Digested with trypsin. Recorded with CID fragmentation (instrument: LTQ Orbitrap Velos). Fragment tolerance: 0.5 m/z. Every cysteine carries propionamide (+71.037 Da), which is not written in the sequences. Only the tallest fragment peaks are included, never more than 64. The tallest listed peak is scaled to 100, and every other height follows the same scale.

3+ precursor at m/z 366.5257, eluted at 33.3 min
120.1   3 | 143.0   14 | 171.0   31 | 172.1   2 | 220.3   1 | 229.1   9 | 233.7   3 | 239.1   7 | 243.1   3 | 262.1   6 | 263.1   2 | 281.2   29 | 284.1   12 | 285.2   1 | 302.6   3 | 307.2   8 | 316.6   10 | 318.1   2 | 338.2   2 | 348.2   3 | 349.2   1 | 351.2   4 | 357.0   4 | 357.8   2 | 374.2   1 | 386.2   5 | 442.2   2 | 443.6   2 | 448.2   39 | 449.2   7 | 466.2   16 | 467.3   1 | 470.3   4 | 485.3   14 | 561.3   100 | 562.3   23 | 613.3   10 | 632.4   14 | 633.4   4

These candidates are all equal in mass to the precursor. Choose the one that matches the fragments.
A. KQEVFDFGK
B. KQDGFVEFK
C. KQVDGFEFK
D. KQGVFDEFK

A

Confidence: almost certain
Annotated peaks: y4 (466.2), b5 (632.4), b4 or y8++ (485.3), y5 (613.3), b5++ (316.6), a2 (229.1), y5++ (307.2), b2-H2O (239.1), b3 (386.2), y3 (351.2), b5 isotope (633.4), imm. F (120.1), b4++ (243.1), y4++ (233.7)